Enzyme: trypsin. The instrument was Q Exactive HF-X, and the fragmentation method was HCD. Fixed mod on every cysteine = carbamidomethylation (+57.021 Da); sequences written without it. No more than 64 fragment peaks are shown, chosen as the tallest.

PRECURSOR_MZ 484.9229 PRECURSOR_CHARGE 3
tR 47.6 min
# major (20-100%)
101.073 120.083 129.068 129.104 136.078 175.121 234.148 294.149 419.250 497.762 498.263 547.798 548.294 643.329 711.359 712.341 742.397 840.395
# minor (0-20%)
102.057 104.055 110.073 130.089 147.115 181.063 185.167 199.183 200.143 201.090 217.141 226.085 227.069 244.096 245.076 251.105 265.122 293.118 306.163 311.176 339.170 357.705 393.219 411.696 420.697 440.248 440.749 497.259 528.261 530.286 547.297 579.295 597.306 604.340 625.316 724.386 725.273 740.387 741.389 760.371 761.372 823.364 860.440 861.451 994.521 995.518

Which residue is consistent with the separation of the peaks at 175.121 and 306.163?
The gap is 131.042, which matches methionine (M), residue mass 131.040.

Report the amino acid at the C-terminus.
Arginine, written R.

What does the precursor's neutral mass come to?
By the relation M = (m/z − 1.00728) × 3, M is 1451.747 Da.

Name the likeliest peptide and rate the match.
FTHSLGVYEIMR (confidence 99%)

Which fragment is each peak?
y1	175.121
y2	306.163
y3	419.250
y4	548.294
y5	711.359
b6	643.329
b7	742.397
y4-H2O	530.286
b6-H2O	625.316
b7-H2O	724.386
immonium E	102.057
immonium M	104.055
immonium H	110.073
immonium F	120.083
immonium Y	136.078

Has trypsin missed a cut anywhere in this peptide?
No missed sites.

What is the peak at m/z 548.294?
The peak at m/z 548.294 comes from y4, that is, the last 4 residues (EIMR), charge 1+.

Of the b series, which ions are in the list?
b6 and b7.

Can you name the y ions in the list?
y1, y2, y3, y4 and y5.